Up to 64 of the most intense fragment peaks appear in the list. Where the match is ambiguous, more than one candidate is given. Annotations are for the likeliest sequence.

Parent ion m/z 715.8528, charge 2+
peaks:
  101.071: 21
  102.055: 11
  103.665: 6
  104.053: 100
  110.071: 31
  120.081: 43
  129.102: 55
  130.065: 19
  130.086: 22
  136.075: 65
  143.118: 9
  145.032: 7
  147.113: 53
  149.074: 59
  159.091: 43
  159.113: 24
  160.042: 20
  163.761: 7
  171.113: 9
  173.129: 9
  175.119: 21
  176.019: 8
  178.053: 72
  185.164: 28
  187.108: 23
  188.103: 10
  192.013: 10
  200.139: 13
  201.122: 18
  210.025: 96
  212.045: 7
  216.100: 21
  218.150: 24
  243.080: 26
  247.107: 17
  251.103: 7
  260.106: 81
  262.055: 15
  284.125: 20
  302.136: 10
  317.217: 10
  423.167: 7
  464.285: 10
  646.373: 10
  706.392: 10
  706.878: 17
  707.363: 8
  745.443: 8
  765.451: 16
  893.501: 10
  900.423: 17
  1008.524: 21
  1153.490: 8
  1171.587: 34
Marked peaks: 101.071 -> Q immonium, 104.053 -> M immonium, 120.081 -> F immonium, 129.102 -> y1-H2O, 130.086 -> y1-NH3, 136.075 -> Y immonium, 143.118 -> internal VA-CO, 147.113 -> y1, 171.113 -> internal VA, 200.139 -> y2-H2O, 201.122 -> y2-NH3, 218.150 -> y2, 243.080 -> b2-NH3, 260.106 -> b2, 317.217 -> y3, 423.167 -> b3, 464.285 -> y4, 765.451 -> y7, 893.501 -> y8, 1008.524 -> y9, 1171.587 -> y10
Rank 1: MQYDQTSLFVAK
Confidence: 99%
PTMs: none; Molecular formula: C64H99N15O20S; Theoretical neutral mass: 1429.6912 Da; Error: -0.1 ppm; Explained intensity: 49%; Backbone bonds with an ion: 8 of 11; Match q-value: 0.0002; Observed mass: 1429.691 Da

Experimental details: Digestion enzyme: trypsin. Acquired on Orbitrap Fusion. Fragment peaks have been charge-reduced to 1+ wherever their charge could be determined.